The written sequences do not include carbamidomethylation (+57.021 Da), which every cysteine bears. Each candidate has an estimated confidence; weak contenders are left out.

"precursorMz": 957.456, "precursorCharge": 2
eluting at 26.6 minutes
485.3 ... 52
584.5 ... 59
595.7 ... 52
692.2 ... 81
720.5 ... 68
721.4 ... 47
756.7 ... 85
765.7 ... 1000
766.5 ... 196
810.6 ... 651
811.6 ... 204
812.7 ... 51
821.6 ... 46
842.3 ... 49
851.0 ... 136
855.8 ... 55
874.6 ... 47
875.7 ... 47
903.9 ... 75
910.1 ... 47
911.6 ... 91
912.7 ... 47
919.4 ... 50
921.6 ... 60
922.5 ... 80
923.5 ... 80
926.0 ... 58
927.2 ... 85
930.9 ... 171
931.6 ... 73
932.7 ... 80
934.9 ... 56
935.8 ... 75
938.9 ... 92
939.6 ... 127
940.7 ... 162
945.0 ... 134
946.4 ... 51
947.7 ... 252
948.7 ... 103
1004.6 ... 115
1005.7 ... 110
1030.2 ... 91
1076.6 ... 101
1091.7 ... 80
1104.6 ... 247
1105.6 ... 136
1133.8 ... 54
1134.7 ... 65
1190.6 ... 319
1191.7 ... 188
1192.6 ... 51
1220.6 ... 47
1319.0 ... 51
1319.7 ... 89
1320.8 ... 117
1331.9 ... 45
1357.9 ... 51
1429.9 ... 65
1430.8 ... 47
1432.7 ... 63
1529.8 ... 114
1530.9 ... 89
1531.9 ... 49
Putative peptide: [Gln->pyro-Glu]-QSSVPLEGEGHPEVFYR
Confidence in the match: 0.99
Also possible: none close
Modifications: cyclisation to pyroglutamate on the N-terminus | Chemical formula: C86H124N22O28 | Monoisotopic mass: 1912.8955 Da | Explained intensity: 54% | Cleavages seen: 9 of 16 | Precursor neutral mass: 1912.897 Da | Residues the ladder does not order: Q1-V4, G8-E9, P12-E13, F15-R17
Annotation:
y3	485.3
y4	584.5
y13-H2O^2	756.7
y13^2	765.7
y6	810.6
y6 M+1	811.6
a10	939.6
y7	947.7
y8	1004.6
a11	1076.6
b11	1104.6
b11 M+1	1105.6
y10	1190.6
y10 M+1	1191.7
y11	1319.7
b14	1429.9
b14 M+1	1430.8
y12	1432.7
y13	1529.8
y13 M+1	1530.9

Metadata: The specimen is from Leishmania infantum. Affinity purification–mass spectrometry was used to define the interactomes of the Cullin-1-RING ligase components SKP1 and CUL1 in Leishmania infantum promastigotes. Lines expressing endogenously tagged 3xmyc-mCherry::SKP1 or 3xmyc-mCherry::CUL1 (three replicates each) were immunoprecipitated with anti-myc beads and compared to the untagged parental Cas9 T7 line (two replicates) as a negative control. Conditions of this sample: material: promastigote cells; genotype: 3xmyc-mCherry::CUL1 tagged; treatment: anti-myc pull-down, bait CUL1; extract: anti-myc immunoprecipitate, on-bead tryptic digest. The proteins underwent trypsin digestion. These are CID spectra acquired on LTQ Orbitrap Velos. Expect fragment mass errors of up to 0.5 m/z.